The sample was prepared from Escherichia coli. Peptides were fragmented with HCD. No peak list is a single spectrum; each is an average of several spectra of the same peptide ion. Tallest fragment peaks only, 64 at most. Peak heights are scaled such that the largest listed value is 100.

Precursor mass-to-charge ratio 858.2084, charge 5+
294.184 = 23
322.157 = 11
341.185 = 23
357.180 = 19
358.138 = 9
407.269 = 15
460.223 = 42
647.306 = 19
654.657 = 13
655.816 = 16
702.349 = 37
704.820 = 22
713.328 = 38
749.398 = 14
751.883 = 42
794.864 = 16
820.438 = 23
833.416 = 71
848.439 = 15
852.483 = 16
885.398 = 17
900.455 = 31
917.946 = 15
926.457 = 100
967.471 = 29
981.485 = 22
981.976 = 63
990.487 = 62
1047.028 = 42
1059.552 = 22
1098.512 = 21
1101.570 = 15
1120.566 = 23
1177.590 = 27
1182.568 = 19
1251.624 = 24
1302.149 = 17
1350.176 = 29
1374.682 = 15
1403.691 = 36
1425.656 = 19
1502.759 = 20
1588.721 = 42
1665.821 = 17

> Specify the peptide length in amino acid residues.
Length: 35 residues.

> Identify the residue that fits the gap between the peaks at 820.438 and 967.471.
gap=147.033; residue=methionine (M) with oxidation; residue mass=147.035

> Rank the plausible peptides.
INELAHAAM[Oxidation]TNQDYPTFNFLQWYVSEQHEEEKLFK (confident)

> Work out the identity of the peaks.
y(2): 294.184
b(3): 357.180
int NQD: 358.138
y(3): 407.269
int PTFN: 460.223
b(12)-NH3++: 647.306
b(12)++: 655.816
y(11)++: 702.349
b(13)-NH3++: 704.820
b(13)++: 713.328
b(7): 749.398
y(12)++: 751.883
b(14)++: 794.864
b(8): 820.438
y(13)++: 833.416
b(16)-NH3++: 885.398
y(21)+++: 900.455
y(14)-NH3++: 917.946
y(14)++: 926.457
b(9): 967.471
y(15)-H2O++: 981.485
y(15)-NH3++: 981.976
y(15)++: 990.487
y(16)++: 1047.028
y(8): 1059.552
y(17)++: 1120.566
y(18)++: 1177.590
b(11): 1182.568
y(21)++: 1350.176
y(11): 1403.691
b(13): 1425.656
y(12): 1502.759
b(14): 1588.721
y(13): 1665.821

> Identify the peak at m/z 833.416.
The ion y(13)++ accounts for m/z 833.416: the last 13 residues (YVSEQHEEEKLFK), charge 2+.